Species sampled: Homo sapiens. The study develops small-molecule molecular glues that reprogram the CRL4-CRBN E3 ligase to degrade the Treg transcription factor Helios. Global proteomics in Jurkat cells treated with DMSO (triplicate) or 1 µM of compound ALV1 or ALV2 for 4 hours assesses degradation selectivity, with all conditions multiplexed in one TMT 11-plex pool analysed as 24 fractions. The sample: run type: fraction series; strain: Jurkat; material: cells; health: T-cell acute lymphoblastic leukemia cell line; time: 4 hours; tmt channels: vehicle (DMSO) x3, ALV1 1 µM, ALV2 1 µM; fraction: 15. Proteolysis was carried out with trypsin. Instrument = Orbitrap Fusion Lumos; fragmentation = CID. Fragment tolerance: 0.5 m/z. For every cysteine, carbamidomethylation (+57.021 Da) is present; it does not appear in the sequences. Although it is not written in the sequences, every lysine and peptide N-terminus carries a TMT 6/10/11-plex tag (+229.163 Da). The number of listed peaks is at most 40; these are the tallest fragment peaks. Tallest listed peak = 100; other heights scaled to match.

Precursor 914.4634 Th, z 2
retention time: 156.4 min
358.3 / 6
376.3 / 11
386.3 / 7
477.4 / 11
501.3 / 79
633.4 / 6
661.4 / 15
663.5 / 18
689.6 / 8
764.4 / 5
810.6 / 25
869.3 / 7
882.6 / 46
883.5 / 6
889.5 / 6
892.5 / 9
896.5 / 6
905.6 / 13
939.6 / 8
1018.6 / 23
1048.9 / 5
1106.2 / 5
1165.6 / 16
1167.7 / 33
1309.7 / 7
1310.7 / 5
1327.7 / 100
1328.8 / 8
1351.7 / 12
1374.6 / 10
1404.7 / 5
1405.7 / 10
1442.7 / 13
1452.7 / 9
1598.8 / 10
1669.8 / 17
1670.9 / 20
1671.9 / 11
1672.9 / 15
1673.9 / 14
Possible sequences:
* GVDCPMEFWTK: near certain, 99%
Chemical formula: C77[13C]8H128N16[15N]2O22S2 | Monoisotopic mass: 1826.9101 Da | Mass error: +1.2 ppm | Organism: Homo sapiens | Measured neutral mass: 1826.912 Da | Residues whose order the peaks leave open: G1-V2, P5-M6
What each peak is:
358.3 / 6 [unknown]
376.3 / 11 [y1]
386.3 / 7 [b2]
477.4 / 11 [y2]
501.3 / 79 [b3]
633.4 / 6 [a4]
661.4 / 15 [b4]
663.5 / 18 [y3]
689.6 / 8 [unknown]
764.4 / 5 [unknown]
810.6 / 25 [y4]
869.3 / 7 [unknown]
882.6 / 46 [unknown]
883.5 / 6 [unknown]
889.5 / 6 [b6]
892.5 / 9 [unknown]
896.5 / 6 [unknown]
905.6 / 13 [precursor-H2O^2]
939.6 / 8 [y5]
1018.6 / 23 [b7]
1048.9 / 5 [unknown]
1106.2 / 5 [unknown]
1165.6 / 16 [b8]
1167.7 / 33 [y7]
1309.7 / 7 [y8-H2O]
1310.7 / 5 [unknown]
1327.7 / 100 [y8]
1328.8 / 8 [y8 isotope]
1351.7 / 12 [b9]
1374.6 / 10 [unknown]
1404.7 / 5 [unknown]
1405.7 / 10 [unknown]
1442.7 / 13 [y9]
1452.7 / 9 [b10]
1598.8 / 10 [unknown]
1669.8 / 17 [unknown]
1670.9 / 20 [unknown]
1671.9 / 11 [unknown]
1672.9 / 15 [unknown]
1673.9 / 14 [unknown]